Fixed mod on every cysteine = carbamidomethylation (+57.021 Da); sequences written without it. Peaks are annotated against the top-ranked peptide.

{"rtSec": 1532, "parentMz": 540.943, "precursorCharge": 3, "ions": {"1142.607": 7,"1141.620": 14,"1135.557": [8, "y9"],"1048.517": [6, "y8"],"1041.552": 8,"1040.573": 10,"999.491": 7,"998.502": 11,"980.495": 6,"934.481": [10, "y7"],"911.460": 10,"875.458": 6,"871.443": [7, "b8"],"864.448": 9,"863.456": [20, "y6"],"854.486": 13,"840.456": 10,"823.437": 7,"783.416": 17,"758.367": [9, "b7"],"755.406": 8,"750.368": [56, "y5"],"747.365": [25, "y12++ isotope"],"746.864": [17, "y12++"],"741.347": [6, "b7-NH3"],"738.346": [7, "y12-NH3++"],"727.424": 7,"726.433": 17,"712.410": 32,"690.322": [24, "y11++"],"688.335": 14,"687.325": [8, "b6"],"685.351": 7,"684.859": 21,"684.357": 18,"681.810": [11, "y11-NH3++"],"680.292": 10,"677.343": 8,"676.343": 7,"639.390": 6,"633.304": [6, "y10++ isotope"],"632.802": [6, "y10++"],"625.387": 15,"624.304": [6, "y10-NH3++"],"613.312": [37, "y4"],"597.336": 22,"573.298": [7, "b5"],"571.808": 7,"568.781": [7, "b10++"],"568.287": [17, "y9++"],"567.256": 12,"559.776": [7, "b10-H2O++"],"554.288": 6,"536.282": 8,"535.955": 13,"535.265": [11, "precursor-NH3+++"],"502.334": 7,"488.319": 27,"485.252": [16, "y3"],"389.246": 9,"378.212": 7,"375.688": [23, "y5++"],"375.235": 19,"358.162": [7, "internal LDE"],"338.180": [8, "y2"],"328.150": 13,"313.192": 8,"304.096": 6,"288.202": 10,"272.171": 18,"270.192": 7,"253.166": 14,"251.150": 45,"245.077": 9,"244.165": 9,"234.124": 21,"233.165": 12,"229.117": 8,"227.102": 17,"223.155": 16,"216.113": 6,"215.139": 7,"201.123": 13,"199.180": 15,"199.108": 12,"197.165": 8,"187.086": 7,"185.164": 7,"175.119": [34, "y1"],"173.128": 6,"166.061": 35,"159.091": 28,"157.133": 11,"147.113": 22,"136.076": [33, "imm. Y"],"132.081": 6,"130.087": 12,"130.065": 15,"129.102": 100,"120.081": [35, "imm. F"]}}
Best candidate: KLDESNALHQFYR
Estimated probability: 0.99
Other candidates: none in contention
Molecular formula: C72H109N21O22 | Intensity explained: 33% | Bond coverage: 12 of 12 | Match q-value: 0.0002 | Residues the ladder does not order: none
Probable co-eluting peptide: IRPETWQSHISLR [z=3] - 270.192 -> b2; 288.202 -> y2; 375.235 -> y3; 488.319 -> y4; 597.336 -> b5; 712.410 -> y6; 783.416 -> b6; 998.502 -> b8

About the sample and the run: Source organism: Pocillopora acuta. Cleavage enzyme: trypsin. Tandem mass spectra were obtained on Q Exactive HF by means of HCD fragmentation.